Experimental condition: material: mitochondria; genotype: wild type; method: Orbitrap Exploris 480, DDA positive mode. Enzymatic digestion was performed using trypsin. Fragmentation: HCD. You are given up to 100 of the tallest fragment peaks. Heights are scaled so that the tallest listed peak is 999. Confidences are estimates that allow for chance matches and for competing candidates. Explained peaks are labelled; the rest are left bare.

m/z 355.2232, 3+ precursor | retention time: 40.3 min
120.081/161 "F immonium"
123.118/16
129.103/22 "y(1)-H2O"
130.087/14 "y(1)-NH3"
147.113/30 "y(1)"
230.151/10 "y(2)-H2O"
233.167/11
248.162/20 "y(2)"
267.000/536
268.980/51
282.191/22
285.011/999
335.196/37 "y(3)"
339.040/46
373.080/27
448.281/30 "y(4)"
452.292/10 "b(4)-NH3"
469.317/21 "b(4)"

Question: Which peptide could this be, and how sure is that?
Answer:
1. KLNLFLSTK	confident, 99%

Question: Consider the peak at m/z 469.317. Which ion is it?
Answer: m/z 469.317: b(4), the first 4 residues (KLNL), charge 1+.

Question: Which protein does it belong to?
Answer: Isocitrate dehydrogenase [NADP], mitochondrial (IDP1, P21954), residues 221 to 229.

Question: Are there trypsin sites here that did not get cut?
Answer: 1 skipped, after K1.